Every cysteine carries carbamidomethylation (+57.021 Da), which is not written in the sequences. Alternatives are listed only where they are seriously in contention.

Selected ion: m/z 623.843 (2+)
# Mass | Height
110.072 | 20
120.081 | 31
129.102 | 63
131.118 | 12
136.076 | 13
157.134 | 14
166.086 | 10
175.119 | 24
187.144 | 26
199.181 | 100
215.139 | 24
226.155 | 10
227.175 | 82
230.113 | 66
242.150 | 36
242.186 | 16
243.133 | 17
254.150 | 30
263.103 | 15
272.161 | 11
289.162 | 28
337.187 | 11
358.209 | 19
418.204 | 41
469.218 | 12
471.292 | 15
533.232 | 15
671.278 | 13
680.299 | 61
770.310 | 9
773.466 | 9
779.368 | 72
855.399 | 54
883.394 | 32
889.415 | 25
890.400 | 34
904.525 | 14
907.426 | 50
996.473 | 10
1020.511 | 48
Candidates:
1) LLIQVFDENR | 99%
Mods: none; Chemical formula: C56H91N15O17; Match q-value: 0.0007; Order taken from the database: none
Matched peaks: 120.081 -> imm F, 175.119 -> y1, 199.181 -> a2, 227.175 -> b2, 242.150 -> IQ internal, 263.103 -> FD internal, 289.162 -> y2, 418.204 -> y3, 533.232 -> y4, 680.299 -> y5, 779.368 -> y6, 889.415 -> y7-H2O, 890.400 -> y7-NH3, 907.426 -> y7, 1020.511 -> y8

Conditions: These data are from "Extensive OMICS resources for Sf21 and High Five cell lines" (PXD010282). The study's record names Spodoptera frugiperda and Trichoplusia ni. Sample details: strain: Sf21; material: cells; extract: tryptic peptides, high pH reversed-phase prefractionated; method: MaxQuant Andromeda peak list, HCD FTMS. Enzyme: trypsin. Fragments with a clear isotope pattern were recalculated as singly charged ions.